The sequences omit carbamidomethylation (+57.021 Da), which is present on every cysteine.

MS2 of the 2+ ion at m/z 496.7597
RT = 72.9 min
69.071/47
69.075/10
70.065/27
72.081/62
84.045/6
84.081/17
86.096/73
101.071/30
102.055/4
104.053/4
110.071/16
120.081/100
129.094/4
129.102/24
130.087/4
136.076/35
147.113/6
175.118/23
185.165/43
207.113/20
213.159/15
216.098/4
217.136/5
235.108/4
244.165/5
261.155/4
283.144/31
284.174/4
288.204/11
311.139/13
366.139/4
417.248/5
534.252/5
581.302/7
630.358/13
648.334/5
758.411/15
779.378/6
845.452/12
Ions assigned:
mz,ion
175.118,y1 +R
288.204,y2 +L
417.248,y3 +E
630.358,y5 +NV
758.411,y6 +Q
845.452,y7 +S
235.108,b2 +FS
207.113,a2
216.098,int. SQ
72.081,V immonium
84.045,E-18 immonium
86.096,L/I immonium
101.071,Q immonium
102.055,E immonium
120.081,F immonium
Candidate: FSQNVELR, probability 99%
Mods: none
Formula: C43H69N13O14
Monoisotopic mass: 991.5087 Da
Precursor mass error: -3.9 ppm
Intensity explained: 53%
Bonds covered: 6 of 7
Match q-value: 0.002
From protein: NADAR domain-containing protein (C08E8.4, G5EFJ3)
Residues: 120-127
Residues the ladder does not order: N4-V5

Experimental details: The origin of the sample is Caenorhabditis elegans. Experimental condition: material: whole animals, neuronal proteins labelled by TurboID; genotype: pkc-1(nj3) loss of function; pan-neuronal TurboID; time: young adult; extract: streptavidin-enriched proteins, total peptides. Proteins were cut into peptides with trypsin. Instrument: Q Exactive HF; fragmentation: HCD.